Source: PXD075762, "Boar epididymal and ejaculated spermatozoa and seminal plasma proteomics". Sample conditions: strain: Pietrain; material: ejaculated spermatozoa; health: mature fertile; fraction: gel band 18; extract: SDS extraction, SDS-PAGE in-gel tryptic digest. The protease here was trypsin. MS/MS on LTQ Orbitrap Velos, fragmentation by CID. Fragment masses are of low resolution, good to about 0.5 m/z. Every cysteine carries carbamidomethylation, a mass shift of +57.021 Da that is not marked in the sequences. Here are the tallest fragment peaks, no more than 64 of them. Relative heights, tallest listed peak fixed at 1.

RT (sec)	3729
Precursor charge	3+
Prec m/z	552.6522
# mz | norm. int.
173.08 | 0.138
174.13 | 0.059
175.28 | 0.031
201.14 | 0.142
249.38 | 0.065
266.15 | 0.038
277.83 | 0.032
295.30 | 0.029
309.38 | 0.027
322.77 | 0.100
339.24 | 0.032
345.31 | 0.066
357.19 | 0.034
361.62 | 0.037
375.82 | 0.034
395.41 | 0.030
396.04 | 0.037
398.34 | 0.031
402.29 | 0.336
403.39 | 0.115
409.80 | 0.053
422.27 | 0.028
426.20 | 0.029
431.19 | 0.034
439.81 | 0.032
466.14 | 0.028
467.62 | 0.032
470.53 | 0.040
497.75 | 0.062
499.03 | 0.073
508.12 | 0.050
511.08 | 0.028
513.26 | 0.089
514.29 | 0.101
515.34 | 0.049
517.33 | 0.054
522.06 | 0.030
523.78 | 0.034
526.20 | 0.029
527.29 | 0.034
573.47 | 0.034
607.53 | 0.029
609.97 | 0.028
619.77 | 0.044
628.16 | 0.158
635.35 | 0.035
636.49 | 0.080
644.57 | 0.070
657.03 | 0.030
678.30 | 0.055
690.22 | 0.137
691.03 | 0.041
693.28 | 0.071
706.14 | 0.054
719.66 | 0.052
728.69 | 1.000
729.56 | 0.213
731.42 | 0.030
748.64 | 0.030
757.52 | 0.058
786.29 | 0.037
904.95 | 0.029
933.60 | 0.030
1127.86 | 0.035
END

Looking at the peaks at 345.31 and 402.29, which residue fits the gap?
Subtraction gives 56.98, which matches the residue mass of glycine (G) (57.02).

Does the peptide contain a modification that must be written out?
No, none to report.

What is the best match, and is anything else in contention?
SIALKPPASFLEGVAR
How sure: 99%

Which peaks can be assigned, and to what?
345.31 (y3), 402.29 (y4), 322.77 (y6++), 439.81 (y8++), 636.49 (y12++), 728.69 (y14++), 201.14 (b2), 628.16 (b12++), 706.14 (b14++), 514.29 (y5-NH3), 173.08 (a2 or y3++), 513.26 (b5 or y5-H2O), 403.39 (y4 M+1)

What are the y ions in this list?
y3, y4, y6, y8, y12 and y14.